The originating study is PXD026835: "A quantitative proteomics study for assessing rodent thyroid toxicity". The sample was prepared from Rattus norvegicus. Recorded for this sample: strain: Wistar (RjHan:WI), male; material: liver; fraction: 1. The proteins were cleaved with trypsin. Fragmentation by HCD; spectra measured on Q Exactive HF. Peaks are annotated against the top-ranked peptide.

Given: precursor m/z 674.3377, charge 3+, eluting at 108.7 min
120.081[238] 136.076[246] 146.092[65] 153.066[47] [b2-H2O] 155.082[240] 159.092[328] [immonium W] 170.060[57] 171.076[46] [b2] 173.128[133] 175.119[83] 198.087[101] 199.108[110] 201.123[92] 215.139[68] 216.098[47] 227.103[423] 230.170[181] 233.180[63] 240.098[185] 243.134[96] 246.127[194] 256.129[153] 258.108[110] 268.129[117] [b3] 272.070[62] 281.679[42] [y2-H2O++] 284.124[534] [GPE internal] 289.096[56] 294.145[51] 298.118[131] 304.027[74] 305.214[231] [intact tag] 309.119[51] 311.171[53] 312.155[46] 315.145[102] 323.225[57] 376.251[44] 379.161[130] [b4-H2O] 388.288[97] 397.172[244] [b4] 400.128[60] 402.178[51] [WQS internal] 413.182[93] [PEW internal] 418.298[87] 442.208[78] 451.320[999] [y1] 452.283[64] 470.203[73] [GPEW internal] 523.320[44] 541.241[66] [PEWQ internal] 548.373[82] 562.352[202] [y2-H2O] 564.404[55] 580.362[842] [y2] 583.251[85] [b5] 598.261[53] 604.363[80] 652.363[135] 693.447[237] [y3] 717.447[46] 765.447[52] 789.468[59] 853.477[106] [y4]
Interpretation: (ac)-AGPEWQSLEQC(cam)LEK(tmtpro) - 99%
Molecular formula: C82[13C]7H138N20[15N]2O29S
Theoretical neutral mass: 2019.9896 Da
Backbone bonds with an ion: 8 of 13
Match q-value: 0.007
Measured neutral mass: 2019.991 Da
Order not shown by the fragments: A1-G2, Q6-Q10